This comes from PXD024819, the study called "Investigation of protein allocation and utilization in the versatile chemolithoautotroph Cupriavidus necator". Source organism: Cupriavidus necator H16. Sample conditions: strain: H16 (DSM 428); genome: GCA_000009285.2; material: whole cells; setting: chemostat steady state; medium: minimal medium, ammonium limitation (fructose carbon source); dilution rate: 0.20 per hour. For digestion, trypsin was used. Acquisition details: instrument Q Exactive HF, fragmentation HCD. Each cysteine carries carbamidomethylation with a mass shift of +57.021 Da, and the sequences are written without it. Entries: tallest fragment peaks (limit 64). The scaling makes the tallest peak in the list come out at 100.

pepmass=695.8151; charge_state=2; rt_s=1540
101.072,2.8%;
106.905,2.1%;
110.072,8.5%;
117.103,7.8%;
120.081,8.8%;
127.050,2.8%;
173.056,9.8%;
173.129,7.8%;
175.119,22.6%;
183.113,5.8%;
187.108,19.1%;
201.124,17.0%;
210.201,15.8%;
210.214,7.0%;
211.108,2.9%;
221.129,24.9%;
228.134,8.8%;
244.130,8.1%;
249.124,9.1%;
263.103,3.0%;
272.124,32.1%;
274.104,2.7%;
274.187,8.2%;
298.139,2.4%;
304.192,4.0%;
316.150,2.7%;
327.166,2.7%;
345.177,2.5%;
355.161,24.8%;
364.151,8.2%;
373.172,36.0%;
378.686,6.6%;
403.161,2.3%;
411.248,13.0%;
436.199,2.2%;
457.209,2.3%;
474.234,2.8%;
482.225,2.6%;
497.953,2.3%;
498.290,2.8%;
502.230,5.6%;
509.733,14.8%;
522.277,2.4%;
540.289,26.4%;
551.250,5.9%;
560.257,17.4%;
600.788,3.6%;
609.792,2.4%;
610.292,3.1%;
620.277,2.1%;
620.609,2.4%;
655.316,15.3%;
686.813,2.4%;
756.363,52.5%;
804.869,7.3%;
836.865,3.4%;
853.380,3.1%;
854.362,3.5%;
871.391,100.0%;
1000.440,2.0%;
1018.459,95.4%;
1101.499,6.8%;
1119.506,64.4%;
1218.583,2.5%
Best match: GDVTFDTDEHVR
Confidence: 0.99
Modified residues: none; Elemental formula: C58H87N17O23; Calculated mass: 1389.6161 Da; Precursor mass error: -0.3 ppm; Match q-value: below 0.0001; Source protein: Beta-ketothiolase BktB (bktB, Q0KBP1); Residues: 210-221; Organism: Cupriavidus necator; Residues whose order the peaks leave open: G1-D2
Peak annotations: y(1) 175.119; y(2) 274.187; y(3) 411.248; y(4) 540.289; y(5) 655.316; y(6) 756.363; y(6)++ 378.686; y(7) 871.391; y(7)++ 436.199; y(8) 1018.459; y(8)++ 509.733; y(9) 1119.506; y(9)++ 560.257; y(10) 1218.583; y(10)++ 609.792; b(2) 173.056; b(3) 272.124; b(4) 373.172; y(4)-H2O 522.277; y(7)-H2O 853.380; y(7)-NH3 854.362; y(8)-H2O 1000.440; y(9)-H2O 1101.499; y(9)-H2O++ 551.250; y(10)-H2O++ 600.788; b(4)-H2O 355.161; b(5)-H2O 502.230; a(3) 244.130; a(4) 345.177; prec-H2O++ 686.813; internal VT-CO 173.129; internal VT-H2O 183.113; internal VT 201.124; internal TF-CO 221.129; internal TF 249.124; internal FD 263.103; internal DVT-H2O 298.139; internal DVT 316.150; internal TFD 364.151; immonium H 110.072; immonium F 120.081; y(10)++ M+1 610.292